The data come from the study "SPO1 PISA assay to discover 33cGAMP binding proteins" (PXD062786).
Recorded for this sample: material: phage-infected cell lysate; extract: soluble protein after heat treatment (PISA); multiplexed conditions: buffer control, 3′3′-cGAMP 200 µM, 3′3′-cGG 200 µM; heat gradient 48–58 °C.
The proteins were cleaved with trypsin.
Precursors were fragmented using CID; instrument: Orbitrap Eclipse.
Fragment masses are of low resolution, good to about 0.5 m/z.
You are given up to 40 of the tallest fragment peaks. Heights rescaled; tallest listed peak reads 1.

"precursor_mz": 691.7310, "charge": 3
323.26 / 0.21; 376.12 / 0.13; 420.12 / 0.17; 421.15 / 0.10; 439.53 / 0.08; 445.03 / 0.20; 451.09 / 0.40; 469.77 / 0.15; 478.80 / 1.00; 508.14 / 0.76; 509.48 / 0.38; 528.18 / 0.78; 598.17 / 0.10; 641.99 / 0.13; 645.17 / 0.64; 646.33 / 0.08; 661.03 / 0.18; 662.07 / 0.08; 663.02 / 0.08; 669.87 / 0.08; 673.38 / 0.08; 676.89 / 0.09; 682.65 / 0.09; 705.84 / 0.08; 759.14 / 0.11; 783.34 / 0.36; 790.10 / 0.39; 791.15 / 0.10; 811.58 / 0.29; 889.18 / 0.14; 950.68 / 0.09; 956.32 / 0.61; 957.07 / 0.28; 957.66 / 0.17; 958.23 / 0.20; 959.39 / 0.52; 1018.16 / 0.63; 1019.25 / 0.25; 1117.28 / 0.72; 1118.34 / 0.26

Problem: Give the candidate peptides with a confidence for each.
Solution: [TMTpro]-ALGDEVEVPTLHGK[TMTpro] (prob. 0.99)

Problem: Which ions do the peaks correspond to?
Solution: 323.26 -> y3++ | 376.12 -> b1 | 445.03 -> b6++ | 451.09 -> y1 | 478.80 -> y6++ | 508.14 -> y2 | 509.48 -> b7++ | 528.18 -> y7++ | 641.99 -> y9++ | 645.17 -> y3 | 646.33 -> y3 isotope | 661.03 -> b4 | 662.07 -> b4 isotope | 705.84 -> b11-H2O++ | 783.34 -> b12++ | 790.10 -> b5 | 791.15 -> b5 isotope | 811.58 -> b13++ | 889.18 -> b6 | 956.32 -> y6 | 1018.16 -> b7 | 1019.25 -> b7 isotope | 1117.28 -> b8 | 1118.34 -> b8 isotope

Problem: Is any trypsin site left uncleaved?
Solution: It has none.

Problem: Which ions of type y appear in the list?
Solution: y1, y2, y3, y6, y7 and y9.

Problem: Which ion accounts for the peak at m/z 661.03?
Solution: mz=661.03; ion=b4; description=the first 4 residues (ALGD), charge 1+